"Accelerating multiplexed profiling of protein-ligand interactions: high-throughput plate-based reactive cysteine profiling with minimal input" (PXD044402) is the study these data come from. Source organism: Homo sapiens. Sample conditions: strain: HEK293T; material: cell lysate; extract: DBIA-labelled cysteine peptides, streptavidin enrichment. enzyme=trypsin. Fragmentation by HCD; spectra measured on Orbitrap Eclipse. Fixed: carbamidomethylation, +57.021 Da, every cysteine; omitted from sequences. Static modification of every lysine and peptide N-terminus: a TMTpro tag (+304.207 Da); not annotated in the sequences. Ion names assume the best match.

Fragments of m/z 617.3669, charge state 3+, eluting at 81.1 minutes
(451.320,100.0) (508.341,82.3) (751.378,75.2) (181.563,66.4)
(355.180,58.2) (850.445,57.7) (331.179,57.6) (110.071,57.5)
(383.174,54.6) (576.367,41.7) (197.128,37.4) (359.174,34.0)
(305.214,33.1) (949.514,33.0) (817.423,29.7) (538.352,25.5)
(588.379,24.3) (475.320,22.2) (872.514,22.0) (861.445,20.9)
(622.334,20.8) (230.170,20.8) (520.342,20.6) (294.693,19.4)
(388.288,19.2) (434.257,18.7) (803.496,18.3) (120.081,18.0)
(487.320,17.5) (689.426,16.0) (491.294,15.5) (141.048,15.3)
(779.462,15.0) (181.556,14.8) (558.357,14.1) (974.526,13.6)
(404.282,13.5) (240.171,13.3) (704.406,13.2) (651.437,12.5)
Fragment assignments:
  451.320 y1
  588.379 y2
  294.693 y2++
  689.426 y3
  491.294 b1
  622.334 b2
  751.378 b3
  850.445 b4
  949.514 b5
  110.071 imm. H
  305.214 tag ion
Hits: {"WMEVVVITHK": 0.99}
PTMs: only the fixed ones | Elemental formula: C74[13C]14H142N16[15N]4O20S | Theoretical neutral mass: 1849.0781 Da | Mass error: +0.4 ppm | Intensity explained: 36% | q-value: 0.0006 | From protein: Transformation/transcription domain-associated protein (TRRAP, Q9Y4A5) | Organism: Homo sapiens | Residues whose order the peaks leave open: V6-I7